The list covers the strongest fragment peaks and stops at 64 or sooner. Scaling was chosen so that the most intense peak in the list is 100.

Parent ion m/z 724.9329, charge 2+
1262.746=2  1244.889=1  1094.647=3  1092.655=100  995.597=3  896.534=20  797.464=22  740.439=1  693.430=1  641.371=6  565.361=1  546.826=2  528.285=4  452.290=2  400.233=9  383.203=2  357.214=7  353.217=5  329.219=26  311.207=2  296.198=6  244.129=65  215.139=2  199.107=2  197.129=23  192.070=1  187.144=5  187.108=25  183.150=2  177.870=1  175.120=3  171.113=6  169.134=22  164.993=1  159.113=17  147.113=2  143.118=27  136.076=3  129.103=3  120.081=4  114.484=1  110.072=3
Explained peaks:
- y1+ +R, 175.120
- y4+ +PGA, 400.233
- y5+ +Q, 528.285
- y6+ +I, 641.371
- y7+ +V, 740.439
- y8+ +G, 797.464
- y9+ +V, 896.534
- y10+ +V, 995.597
- y11+ +P, 1092.655
- y11++, 546.826
- y13+ +GI, 1262.746
- b2+ +SV, 187.108
- b3+ +G, 244.129
- b4+ +I, 357.214
- y4-NH3+, 383.203
- a2+, 159.113
- a4+, 329.219
- GI-CO internal, 143.118
- PV-CO internal, 169.134
- GI internal, 171.113
- PV internal, 197.129
- PVV internal, 296.198
- PVVG internal, 353.217
- PVVGV internal, 452.290
Candidate sequences: {"SVGIPVVGVIQPGAR": "99%"}
Modified residues: none
Calculated monoisotopic mass: 1447.8511 Da
Cleavages seen: 11 of 14
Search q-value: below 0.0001
Protein: Glutamate racemase 1 (racE, P94556)
Protein positions: 88-102
Residues whose order the peaks leave open: S1-V2, P12-A14

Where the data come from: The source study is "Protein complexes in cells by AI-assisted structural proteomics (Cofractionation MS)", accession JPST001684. Origin (species): Bacillus subtilis subsp. subtilis str. 168. B. subtilis 168 cells crosslinked in cell with DSSO or untreated, lysed, native size-exclusion co-fractionation, trypsin digestion, C18 cleanup; label-free LC-MS/MS on Q Exactive HF with Ultimate 3000, 90 min gradient; MaxQuant peak lists. Sample conditions: strain: 168. Digest: trypsin.